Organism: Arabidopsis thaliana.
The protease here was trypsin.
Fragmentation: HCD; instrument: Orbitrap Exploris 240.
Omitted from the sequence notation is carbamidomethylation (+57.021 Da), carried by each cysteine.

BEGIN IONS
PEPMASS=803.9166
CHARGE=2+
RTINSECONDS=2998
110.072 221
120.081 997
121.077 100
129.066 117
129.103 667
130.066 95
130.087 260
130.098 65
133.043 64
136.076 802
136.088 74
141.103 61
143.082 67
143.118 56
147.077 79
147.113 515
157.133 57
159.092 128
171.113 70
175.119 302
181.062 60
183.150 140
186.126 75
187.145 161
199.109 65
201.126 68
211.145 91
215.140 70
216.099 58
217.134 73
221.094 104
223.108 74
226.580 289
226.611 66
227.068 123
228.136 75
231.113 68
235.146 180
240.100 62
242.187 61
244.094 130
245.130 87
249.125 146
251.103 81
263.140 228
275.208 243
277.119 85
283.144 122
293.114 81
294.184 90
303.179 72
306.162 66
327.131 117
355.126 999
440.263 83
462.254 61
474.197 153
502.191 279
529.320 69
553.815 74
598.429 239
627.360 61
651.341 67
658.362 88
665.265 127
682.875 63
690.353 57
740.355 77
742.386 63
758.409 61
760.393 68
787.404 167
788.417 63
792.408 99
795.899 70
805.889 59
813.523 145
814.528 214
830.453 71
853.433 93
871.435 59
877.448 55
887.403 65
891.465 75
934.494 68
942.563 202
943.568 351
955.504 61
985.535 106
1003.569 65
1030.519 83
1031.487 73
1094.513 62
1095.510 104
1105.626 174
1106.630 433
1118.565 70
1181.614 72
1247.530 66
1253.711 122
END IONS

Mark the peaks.
147.11 y1, 275.21 y2, 598.43 y5, 813.52 y7, 942.56 y8, 1105.63 y9, 227.07 b2, 355.13 b3, 502.19 b4, 665.27 b5, 129.10 y1-H2O, 130.09 y1-NH3, 327.13 a3, 474.20 a4, 120.08 Imm-F, 136.08 Imm-Y

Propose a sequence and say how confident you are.
[Gln->pyro-Glu]-QDQFYETNPLLKK, confident, 99%

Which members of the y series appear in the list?
y1, y2, y5, y7, y8 and y9.

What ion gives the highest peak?
The signal at m/z 355.126 corresponds to b3, namely the first 3 residues (QDQ), charge 1+.

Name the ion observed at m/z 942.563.
m/z 942.563 is labelled y8, which refers to the last 8 residues (ETNPLLKK), charge 1+.